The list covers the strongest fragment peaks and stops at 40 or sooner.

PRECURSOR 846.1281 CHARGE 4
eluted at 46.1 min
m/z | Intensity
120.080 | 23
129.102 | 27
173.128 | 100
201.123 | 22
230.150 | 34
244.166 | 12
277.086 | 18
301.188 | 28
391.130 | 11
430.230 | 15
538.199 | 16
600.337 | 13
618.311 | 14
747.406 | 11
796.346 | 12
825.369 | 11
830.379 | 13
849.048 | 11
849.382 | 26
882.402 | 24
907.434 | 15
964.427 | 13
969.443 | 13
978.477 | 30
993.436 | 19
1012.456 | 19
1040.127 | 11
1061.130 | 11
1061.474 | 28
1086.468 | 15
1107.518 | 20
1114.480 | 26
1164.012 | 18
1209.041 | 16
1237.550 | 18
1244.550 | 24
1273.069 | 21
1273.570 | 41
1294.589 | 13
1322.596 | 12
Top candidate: TVM[+15.9949]ENFVAFVDKC[+57.0215]C[+57.0215]AADD[+57.0215]KEAC[+57.0215]FAVEGPK (unlikely, 20%); else TVM[+15.9949]ENFVAFVDKC[+57.0215]C[+57.0215]AAD[+57.0215]DKEAC[+57.0215]FAVEGPK (unlikely, 20%); else TVM[+15.9949]ENFVAFVD[+57.0215]KC[+57.0215]C[+57.0215]AADDKEAC[+57.0215]FAVEGPK (unlikely, 20%); else TVM[+15.9949]ENFVAFVDK[+57.0215]C[+57.0215]C[+57.0215]AADDKEAC[+57.0215]FAVEGPK (unlikely, 10%); else none of these (unlikely, 30%)
The peaks do not settle the modification site.
Precursor neutral mass: 3380.483 Da
Ion assignments, taking the likeliest candidate: Imm-F at 120.080, y1-H2O at 129.102, a2 at 173.128, b2 at 201.123, y2 at 244.166, internal M[+15.9949]E at 277.086, y3 at 301.188, internal M[+15.9949]EN at 391.130, y4 at 430.230, internal M[+15.9949]ENF at 538.199, y6 at 600.337, y11++ at 618.311, y7 at 747.406, y21+++ at 825.369, y22+++ at 849.048, y22+++ iso1 at 849.382, y8 at 907.434, y9 at 978.477, y27+++ at 1061.130, y27+++ iso1 at 1061.474, y10 at 1107.518, y19++ at 1114.480, y20++ at 1164.012, y21++ at 1237.550, y22++ at 1273.069, y22++ iso1 at 1273.570, y23++ at 1322.596

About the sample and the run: Species sampled: Mus musculus. Sample conditions: material: keratinocytes; genotype: Cre-inducible TurboID-MAP3K1 transgenic. Peptides were produced with trypsin as the protease. MS2 spectra: HCD, acquired on Orbitrap Eclipse.